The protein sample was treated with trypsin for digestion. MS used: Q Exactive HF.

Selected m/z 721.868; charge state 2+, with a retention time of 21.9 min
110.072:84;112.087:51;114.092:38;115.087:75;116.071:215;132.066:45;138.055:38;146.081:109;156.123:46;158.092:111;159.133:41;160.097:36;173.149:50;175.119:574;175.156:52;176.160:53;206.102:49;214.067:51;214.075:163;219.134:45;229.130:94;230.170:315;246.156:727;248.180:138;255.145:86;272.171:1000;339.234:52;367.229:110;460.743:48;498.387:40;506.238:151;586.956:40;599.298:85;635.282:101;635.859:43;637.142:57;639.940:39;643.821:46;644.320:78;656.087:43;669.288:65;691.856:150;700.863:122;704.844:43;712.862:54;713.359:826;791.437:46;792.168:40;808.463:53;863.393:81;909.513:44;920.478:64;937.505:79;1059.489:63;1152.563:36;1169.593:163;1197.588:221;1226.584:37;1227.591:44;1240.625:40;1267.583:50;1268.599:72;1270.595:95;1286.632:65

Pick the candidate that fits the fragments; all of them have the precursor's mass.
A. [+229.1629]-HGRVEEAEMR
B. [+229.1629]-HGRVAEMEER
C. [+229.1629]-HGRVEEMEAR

Candidate C. b and y ions matched to peaks: 8 for A, 4 for B and 10 for C.

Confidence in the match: 99%
Ion assignments: 713.36 p-17^2, 246.16 y2, 175.12 y1, 230.17 intact tag, 1197.59 b8, 1169.59 a8, 506.24 y4, 158.09 y1-17, 367.23 b1, 635.28 y5, 229.13 y2-17, 599.30 b8^2, 110.07 imm(H), 863.39 y7, 937.51 b6, 920.48 b6-17, 1059.49 y9-17, 712.86 p-18^2, 808.46 b5, 339.23 a1, 112.09 imm(R-17), 460.74 b6-17^2, 791.44 b5-17, 909.51 a6